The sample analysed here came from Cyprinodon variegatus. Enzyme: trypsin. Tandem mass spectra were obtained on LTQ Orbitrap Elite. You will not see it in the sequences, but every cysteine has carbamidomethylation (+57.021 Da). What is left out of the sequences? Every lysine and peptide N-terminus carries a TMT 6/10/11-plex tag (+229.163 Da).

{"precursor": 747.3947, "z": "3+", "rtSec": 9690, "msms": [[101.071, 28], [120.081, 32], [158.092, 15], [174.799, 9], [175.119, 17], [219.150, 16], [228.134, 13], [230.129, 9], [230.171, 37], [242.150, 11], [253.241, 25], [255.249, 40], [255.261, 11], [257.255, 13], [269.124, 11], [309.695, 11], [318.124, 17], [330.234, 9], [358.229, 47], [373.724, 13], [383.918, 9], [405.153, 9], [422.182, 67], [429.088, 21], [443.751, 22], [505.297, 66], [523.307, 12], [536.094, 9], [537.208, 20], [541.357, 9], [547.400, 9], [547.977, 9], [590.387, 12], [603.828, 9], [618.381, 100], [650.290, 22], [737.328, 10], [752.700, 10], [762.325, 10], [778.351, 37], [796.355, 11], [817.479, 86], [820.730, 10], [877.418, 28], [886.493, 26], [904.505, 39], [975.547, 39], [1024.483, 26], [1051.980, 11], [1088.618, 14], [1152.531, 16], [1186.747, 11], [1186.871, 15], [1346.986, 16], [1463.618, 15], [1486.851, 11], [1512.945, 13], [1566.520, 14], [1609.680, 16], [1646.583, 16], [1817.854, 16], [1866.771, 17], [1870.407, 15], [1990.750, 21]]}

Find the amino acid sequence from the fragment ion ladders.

Neutral precursor mass: 2239.162 Da, from m/z 747.3947 at charge 3+.

y series, read from the C-terminus, starting from water plus a proton (19.018):
y1 175.119: +156.101 = R
y3 422.182: +247.063 = a gap that may be C(+57.02) + S (this step gives no order)
y4 537.208: +115.026 = D
y5 650.290: +113.082 = L/I
y6 778.351: +128.061 = Q
y7 877.418: +99.067 = V
y8 1024.483: +147.065 = F
Subtract the last y ion from the whole peptide (MH+): 1215.69 = an unassigned stretch

The b-ion series, read from the N-terminus, with a start of 1.007 (one proton):
b1 358.229: +357.222 = Q with the terminal +229.16
b2 505.297: +147.068 = F
b3 618.381: +113.084 = L/I
b5 817.479: +199.098 = a gap that may be A + Q (this step gives no order)
b6 904.505: +87.026 = S
b7 975.547: +71.042 = A
b8 1088.618: +113.071 = L/I

Joining the ladders at b 1088.618 and y 1024.483: 128.08 = Q

Together the steps give QFL<199.098>SALQFVQLD<247.063>R, with each open stretch written as its mass. Any L could be I.

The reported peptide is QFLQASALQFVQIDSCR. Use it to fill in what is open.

QA accounts for the 199.098 gap (calc. 199.096).
SC[Carbamidomethyl] accounts for the 247.063 gap (calc. 247.063).
Its calculated mass is 2239.162 Da, and the precursor gives 2239.162.

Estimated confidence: 0.99
Identified fragments:
| m/z | ion |
|---|---|
| 175.119 | y1 +R |
| 422.182 | y3 +SC |
| 537.208 | y4 +D |
| 650.290 | y5 +I |
| 778.351 | y6 +Q |
| 877.418 | y7 +V |
| 1024.483 | y8 +F |
| 358.229 | b1 +Q |
| 505.297 | b2 +F |
| 618.381 | b3 +L |
| 817.479 | b5 +QA |
| 904.505 | b6 +S |
| 975.547 | b7 +A |
| 1088.618 | b8 +L |
| 158.092 | y1-NH3 |
| 318.124 | y2-NH3 |
| 405.153 | y3-NH3 |
| 886.493 | b6-H2O |
| 330.234 | a1 |
| 590.387 | a3 |
| 228.134 | internal VQ |
| 242.150 | internal LQ |
| 101.071 | Q immonium |
| 120.081 | F immonium |
| 230.171 | whole tag |